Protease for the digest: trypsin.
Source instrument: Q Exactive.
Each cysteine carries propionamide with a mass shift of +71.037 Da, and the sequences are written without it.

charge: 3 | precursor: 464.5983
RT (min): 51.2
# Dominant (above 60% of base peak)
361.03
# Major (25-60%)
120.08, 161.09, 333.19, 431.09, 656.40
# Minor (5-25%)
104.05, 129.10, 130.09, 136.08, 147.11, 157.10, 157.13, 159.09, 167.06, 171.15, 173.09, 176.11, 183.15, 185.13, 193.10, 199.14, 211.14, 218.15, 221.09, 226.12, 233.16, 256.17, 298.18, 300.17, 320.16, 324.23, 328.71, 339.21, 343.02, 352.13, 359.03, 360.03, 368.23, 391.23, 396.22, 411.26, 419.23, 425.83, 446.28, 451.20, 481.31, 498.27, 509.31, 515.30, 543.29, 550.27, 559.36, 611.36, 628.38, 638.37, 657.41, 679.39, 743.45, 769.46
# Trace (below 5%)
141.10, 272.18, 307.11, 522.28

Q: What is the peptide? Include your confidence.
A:
1. VVGYMVSPLLWK [99%]

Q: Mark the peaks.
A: y2 at 333.19; immonium Y at 136.08; a2 at 171.15; y5++ at 328.71; y6 at 743.45; immonium M at 104.05; int(PLL) at 324.23; int(VGYM) at 451.20; y1 at 147.11; int(VGY) at 320.16; a4 at 391.23; b3 at 256.17; y3 at 446.28; int(GYM) at 352.13; b2 at 199.14; immonium W at 159.09; y4 at 559.36; y1-H2O at 129.10; b5 at 550.27; b4 at 419.23; int(SPLL) at 411.26; y1-NH3 at 130.09; a5 at 522.28

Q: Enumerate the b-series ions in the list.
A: b2, b3, b4 and b5.

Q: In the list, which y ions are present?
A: y1, y2, y3, y4, y5 and y6.